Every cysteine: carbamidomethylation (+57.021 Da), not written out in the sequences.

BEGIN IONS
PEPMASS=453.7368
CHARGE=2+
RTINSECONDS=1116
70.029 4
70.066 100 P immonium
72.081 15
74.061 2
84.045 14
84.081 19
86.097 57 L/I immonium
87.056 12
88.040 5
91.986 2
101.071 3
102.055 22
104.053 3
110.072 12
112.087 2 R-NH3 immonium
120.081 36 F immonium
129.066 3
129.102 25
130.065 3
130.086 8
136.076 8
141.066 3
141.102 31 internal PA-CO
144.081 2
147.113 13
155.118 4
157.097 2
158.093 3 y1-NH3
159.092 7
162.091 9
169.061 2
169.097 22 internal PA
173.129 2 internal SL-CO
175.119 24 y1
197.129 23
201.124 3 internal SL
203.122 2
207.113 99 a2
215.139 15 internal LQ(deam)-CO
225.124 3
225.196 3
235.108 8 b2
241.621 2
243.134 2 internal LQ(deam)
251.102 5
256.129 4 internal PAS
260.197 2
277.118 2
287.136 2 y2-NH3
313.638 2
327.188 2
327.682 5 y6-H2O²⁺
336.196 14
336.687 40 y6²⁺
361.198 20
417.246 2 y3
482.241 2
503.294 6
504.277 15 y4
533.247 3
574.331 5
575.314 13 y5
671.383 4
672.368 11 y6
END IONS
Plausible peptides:
* SFPASLQ(deam)R (confidence 98%)
Modifications: deamidation on Q7
Formula: C40H63N11O13
Calculated monoisotopic mass: 905.4607 Da
Precursor mass error: -1.8 ppm
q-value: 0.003
Measured neutral mass: 905.459 Da

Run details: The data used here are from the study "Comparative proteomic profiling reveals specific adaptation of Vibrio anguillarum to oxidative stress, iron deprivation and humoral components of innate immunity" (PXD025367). The study examines how the fish pathogen Vibrio anguillarum adapts its proteome to conditions mimicking vibriosis: growth phase, oxidative stress, iron limitation and exposure to salmon serum (complement). Cell pellets and secretomes were profiled by label-free proteomics. Recorded for this sample: organism: Vibrio anguillarum. The digestion used trypsin. Tandem mass spectra were obtained on Q Exactive by means of HCD fragmentation.